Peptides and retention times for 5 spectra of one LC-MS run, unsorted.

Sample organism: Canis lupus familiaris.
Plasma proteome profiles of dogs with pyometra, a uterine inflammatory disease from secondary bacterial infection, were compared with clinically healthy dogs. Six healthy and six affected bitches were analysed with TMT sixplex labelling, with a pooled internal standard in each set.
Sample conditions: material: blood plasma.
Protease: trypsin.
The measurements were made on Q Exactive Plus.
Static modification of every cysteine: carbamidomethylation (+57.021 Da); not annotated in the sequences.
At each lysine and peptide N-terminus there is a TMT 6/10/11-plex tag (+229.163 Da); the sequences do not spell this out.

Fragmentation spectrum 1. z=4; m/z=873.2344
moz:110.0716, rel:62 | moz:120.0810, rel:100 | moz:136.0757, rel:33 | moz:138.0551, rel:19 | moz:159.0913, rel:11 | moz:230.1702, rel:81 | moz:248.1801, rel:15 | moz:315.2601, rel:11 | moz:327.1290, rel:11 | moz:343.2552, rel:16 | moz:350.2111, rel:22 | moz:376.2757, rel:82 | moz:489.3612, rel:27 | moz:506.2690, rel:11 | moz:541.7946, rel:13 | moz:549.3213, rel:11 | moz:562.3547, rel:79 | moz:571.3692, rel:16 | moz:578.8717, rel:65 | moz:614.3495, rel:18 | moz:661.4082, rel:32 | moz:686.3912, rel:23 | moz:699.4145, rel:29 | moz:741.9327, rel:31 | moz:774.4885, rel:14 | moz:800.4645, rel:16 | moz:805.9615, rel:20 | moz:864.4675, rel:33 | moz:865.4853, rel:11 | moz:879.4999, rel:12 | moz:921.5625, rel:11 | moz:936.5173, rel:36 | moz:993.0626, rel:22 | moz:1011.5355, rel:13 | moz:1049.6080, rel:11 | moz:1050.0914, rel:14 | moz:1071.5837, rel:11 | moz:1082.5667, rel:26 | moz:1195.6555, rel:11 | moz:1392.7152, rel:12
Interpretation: ILDDLKPNDQFNLISFSGDVTHWK
Estimated confidence: 99%
Next best: none in contention
Explained peaks:
  120.0810 imm F
  376.2757 y1
  230.1702 intact tag
  562.3547 y2
  578.8717 b6^2
  110.0716 imm H
  936.5173 b12^2
  741.9327 b9^2
  699.4145 y3
  686.3912 b4
  993.0626 b13^2
  350.2111 y3^2
  805.9615 b10^2
  571.3692 b3
  800.4645 y4
  343.2552 b1
  1392.7152 y10
  879.4999 b11^2
  1049.6080 b14^2
  1071.5837 y7
  159.0913 imm W
  327.1290 PND internal
  315.2601 a1
Recorded at 121.6 min

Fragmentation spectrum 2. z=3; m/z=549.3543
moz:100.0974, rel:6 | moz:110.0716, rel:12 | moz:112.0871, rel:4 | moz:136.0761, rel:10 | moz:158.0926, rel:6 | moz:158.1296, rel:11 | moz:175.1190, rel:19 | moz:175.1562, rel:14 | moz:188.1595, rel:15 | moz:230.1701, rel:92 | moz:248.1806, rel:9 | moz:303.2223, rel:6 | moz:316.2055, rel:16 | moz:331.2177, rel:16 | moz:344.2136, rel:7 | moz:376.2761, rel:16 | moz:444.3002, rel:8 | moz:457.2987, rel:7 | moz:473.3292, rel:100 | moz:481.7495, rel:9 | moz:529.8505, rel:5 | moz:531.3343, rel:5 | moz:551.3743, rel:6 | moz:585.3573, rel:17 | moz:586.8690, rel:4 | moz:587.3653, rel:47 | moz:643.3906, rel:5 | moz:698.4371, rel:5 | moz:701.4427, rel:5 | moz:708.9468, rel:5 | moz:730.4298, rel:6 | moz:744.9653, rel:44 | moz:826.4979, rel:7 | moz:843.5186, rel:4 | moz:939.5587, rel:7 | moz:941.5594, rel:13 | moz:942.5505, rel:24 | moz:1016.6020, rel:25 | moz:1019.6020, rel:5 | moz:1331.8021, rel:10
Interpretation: TLSGLKDPK
Estimated confidence: 99%
Next best: none in contention
Explained peaks:
  473.3292 y2
  230.1701 intact tag
  587.3653 b7^2
  331.2177 b1
  376.2761 y1
  444.3002 b2
  303.2223 a1
  531.3343 b3
  701.4427 b5
  529.8505 b6^2
Recorded at 70.8 min

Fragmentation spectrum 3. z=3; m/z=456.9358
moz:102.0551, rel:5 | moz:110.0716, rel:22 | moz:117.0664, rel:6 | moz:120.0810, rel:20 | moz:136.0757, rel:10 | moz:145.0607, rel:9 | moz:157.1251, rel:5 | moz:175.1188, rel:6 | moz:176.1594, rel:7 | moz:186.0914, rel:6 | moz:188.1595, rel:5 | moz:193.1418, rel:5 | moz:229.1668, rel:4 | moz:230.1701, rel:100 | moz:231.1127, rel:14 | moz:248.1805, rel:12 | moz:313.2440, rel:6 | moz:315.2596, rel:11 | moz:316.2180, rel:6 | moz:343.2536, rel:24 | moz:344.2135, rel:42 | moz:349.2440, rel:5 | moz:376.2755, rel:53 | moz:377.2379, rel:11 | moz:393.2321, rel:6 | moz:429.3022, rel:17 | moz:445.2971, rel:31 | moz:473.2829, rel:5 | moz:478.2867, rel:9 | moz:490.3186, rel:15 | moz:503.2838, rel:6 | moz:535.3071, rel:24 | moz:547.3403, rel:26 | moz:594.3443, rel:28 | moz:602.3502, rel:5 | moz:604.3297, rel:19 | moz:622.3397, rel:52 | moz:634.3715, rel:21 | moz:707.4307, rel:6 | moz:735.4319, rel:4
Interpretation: FTGSISGNK
Estimated confidence: 99%
Next best: none in contention
Explained peaks:
  230.1701 intact tag
  376.2755 y1
  622.3397 b4
  594.3443 a4
  547.3403 y3
  535.3071 b3
  634.3715 y4
  120.0810 imm F
  604.3297 b4-18
  490.3186 y2
  377.2379 b1
  478.2867 b2
  349.2440 a1
Recorded at 71.3 min

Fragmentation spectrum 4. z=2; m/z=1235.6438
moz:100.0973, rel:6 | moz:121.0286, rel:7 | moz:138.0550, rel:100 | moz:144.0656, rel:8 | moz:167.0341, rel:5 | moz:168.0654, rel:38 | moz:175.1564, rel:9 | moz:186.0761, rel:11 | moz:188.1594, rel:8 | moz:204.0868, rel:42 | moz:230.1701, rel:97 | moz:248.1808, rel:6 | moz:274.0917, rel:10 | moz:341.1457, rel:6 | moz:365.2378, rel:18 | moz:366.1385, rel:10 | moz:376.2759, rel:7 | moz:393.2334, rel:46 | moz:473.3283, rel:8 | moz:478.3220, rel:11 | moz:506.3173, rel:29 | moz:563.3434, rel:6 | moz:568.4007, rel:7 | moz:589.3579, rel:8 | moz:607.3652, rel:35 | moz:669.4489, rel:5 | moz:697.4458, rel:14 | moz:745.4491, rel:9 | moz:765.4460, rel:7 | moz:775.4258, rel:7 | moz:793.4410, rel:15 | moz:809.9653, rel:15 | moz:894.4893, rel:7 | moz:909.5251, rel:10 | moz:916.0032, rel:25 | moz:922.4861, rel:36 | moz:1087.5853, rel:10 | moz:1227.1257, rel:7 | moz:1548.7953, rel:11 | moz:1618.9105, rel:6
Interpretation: YLTWEPLKEPDQTNMF
Estimated confidence: 99%
Next best: none in contention
Explained peaks:
  230.1701 intact tag
  393.2334 b1
  922.4861 b5
  607.3652 b3
  506.3173 b2
  916.0032 b11^2
  365.2378 a1
  793.4410 b4
  809.9653 b9^2
  697.4458 EPLK internal
  1548.7953 y11
  478.3220 a2
  909.5251 PLKEPD internal
  1087.5853 b14^2
  745.4491 b8^2
  589.3579 b3-18
  894.4893 a5
  1227.1257 prec-17^2
  775.4258 b4-18
  568.4007 PLK internal
  765.4460 a4
  1618.9105 b9
  341.1457 PDQ internal
Recorded at 112.5 min

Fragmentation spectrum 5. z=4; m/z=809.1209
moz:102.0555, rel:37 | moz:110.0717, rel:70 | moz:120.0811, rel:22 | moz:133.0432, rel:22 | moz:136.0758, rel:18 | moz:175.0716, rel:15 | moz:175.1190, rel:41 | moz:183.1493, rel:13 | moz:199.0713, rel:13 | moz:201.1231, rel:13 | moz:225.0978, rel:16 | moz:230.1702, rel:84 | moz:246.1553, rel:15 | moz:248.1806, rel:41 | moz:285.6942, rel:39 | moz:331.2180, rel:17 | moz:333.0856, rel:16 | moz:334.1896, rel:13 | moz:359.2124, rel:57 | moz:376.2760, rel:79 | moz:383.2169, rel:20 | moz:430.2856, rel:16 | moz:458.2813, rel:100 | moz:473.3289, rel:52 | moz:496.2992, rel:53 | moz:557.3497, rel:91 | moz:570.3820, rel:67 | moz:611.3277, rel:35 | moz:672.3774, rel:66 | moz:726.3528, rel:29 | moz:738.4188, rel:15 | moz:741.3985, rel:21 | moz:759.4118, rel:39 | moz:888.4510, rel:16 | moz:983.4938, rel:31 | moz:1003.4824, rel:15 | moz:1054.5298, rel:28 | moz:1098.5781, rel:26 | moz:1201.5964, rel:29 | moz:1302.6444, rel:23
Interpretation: EVVN(+0.98)SEDGSDCGDLSHTFAGSLDDLHAR
Estimated confidence: 99%
Next best: none in contention
Explained peaks:
  458.2813 b2
  557.3497 b3
  230.1702 intact tag
  110.0717 imm H
  672.3774 b4
  359.2124 b1
  496.2992 y4
  175.1190 y1
  759.4118 b5
  102.0555 imm E
  611.3277 y5
  983.4938 y9
  726.3528 y6
  1201.5964 y11
  1054.5298 y10
  1302.6444 y12
  133.0432 imm C(cam)
  120.0811 imm F
  741.3985 b5-18
  383.2169 y3
  331.2180 a1
  225.0978 SH internal
  430.2856 a2
  333.0856 DCG internal
  888.4510 b6
  246.1553 y2
  1003.4824 b7
  201.1231 LS internal
Recorded at 87.7 min